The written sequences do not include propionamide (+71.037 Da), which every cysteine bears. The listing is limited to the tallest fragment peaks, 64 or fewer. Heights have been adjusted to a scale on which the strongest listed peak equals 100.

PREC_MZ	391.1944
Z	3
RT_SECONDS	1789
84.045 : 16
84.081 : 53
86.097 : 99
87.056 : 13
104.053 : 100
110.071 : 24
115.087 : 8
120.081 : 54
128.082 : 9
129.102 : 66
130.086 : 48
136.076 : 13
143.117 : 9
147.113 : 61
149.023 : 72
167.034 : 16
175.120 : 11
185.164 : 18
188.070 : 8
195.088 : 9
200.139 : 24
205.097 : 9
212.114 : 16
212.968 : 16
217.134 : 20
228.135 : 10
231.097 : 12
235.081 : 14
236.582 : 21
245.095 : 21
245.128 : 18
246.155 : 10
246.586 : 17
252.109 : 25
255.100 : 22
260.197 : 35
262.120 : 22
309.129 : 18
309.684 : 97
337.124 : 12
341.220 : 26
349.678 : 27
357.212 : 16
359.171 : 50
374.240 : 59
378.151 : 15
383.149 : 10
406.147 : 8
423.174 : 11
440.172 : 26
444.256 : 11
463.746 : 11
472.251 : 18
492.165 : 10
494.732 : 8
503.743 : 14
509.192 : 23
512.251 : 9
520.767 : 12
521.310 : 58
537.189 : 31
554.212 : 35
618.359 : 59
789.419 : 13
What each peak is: 147.113: y1 +K, 260.197: y2 +L, 374.240: y3 +N, 521.310: y4 +F, 618.359: y5 +P, 309.684: y5^2, 789.419: y7 +GN, 463.746: y8^2 +H, 520.767: y9^2 +N, 383.149: b3 +MNH, 440.172: b4 +G, 554.212: b5 +N, 129.102: y1-18, 130.086: y1-17, 357.212: y3-17, 512.251: y9-17^2, 537.189: b5-17, 195.088: HG internal, 200.139: NL-28 internal, 217.134: PF-28 internal, 228.135: NL internal, 245.128: PF internal, 252.109: NH internal, 262.120: FN internal, 309.129: NHG internal, 359.171: NPF internal, 423.174: NHGN internal, 84.081: immonium K-17, 86.097: immonium L/I, 87.056: immonium N, 104.053: immonium M, 110.071: immonium H, 120.081: immonium F
Likeliest peptide: MNHGNPFNLK - almost certain
Modified residues: none
Precursor error: +0.8 ppm
Explained intensity: 70%
Cleavages seen: 9 of 9
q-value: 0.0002
Termini: one end was not made by the enzyme

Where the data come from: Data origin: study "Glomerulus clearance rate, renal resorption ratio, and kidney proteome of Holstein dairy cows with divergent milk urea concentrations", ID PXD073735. The analysed material came from Bos taurus. Sample details: strain: German Holstein; material: kidney cortex and medulla; medium: total mixed ration, 15% crude protein. Proteins were cut into peptides with trypsin. Which instrument? Q Exactive HF.